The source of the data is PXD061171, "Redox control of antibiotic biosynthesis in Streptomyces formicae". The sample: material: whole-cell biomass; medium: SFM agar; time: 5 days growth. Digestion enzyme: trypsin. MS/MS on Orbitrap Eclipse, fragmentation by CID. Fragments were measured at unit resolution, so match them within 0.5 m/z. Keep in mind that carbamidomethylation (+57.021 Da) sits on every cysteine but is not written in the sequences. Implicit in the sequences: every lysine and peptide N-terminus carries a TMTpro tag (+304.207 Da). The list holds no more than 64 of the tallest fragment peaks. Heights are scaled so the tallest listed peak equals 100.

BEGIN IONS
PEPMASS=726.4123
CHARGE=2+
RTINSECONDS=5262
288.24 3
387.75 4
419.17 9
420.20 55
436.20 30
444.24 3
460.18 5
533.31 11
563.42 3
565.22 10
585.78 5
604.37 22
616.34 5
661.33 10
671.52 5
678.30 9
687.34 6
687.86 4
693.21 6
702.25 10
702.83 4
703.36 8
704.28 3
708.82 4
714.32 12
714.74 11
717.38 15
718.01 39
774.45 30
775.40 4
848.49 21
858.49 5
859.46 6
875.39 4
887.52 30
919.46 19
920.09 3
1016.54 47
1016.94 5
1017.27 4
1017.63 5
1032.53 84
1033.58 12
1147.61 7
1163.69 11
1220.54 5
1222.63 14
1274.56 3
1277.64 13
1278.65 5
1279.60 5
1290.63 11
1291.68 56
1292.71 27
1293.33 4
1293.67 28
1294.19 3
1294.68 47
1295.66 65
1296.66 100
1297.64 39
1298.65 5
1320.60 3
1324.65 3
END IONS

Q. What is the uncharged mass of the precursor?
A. The calculation (m/z − 1.00728) × 2 returns 1450.810 Da.

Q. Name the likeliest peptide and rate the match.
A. DLAGLIEFNR
Posterior probability: 99%

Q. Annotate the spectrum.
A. y3 at 436.20, y4 at 565.22, y5 at 678.30, y7 at 848.49, y8 at 919.46, y8²⁺ at 460.18, y9 at 1032.53, b1 at 420.20, b2 at 533.31, b3 at 604.37, b4 at 661.33, b5 at 774.45, b6 at 887.52, b7 at 1016.54, b8 at 1163.69, b9 at 1277.64, y3-NH3 at 419.17, a6 at 859.46, precursor-H2O²⁺ at 717.38, b5+i at 775.40, y9+i at 1033.58, b9+i at 1278.65

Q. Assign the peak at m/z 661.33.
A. Ion b4 is the peak at m/z 661.33: the first 4 residues (DLAG), charge 1+.

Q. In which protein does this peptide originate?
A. N-carbamoylputrescine amidase (KY5_6137c, A0A291QI86), residues 310 to 319.